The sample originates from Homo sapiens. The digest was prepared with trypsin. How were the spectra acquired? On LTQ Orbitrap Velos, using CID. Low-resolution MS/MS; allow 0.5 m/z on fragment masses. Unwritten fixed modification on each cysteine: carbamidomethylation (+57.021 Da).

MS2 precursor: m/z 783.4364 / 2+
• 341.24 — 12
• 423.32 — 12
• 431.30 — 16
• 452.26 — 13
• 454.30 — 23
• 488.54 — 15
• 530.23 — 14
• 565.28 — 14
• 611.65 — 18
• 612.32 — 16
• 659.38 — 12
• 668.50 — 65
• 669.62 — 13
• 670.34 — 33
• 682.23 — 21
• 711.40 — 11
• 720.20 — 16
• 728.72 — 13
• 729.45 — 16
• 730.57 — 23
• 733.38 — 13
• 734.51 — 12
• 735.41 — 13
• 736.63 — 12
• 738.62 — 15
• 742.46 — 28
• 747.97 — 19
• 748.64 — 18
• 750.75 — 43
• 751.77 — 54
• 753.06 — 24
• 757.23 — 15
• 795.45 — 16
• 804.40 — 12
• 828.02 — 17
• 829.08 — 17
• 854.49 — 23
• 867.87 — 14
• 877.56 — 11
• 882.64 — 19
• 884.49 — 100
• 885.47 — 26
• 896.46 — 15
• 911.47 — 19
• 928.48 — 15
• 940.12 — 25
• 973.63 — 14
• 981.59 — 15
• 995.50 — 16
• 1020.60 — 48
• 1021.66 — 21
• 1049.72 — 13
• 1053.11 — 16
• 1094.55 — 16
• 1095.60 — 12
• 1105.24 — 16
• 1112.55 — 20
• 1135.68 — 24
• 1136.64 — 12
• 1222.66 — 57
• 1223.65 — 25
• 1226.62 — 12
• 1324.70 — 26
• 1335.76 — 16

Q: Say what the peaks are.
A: 341.24 = y3 | 454.30 = y4 | 670.34 = y6 | 884.49 = y8 | 1020.60 = y9 | 1135.68 = y10 | 1222.66 = y11 | 1335.76 = y12 | 668.50 = y12^2 | 431.30 = b4 | 682.23 = b6 | 795.45 = b7 | 896.46 = b8 | 1112.55 = b10 | 1324.70 = b12 | 565.28 = y5-18 | 1094.55 = b10-18 | 885.47 = y8 M+1 | 1021.66 = y9 M+1 | 1095.60 = b10-18 M+1 | 1136.64 = y10 M+1 | 1223.65 = y11 M+1

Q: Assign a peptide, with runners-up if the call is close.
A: TEISDK(+8)ITSELVSK(+8)
Conf.: 99%
Alternatives: none in contention

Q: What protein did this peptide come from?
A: Cytoskeleton-associated protein 5 (CKAP5, Q14008), residues 855 to 868.

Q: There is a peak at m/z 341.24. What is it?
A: The peak at m/z 341.24 is the ion y3, which here means the last 3 residues (VSK), charge 1+.

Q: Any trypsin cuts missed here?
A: None.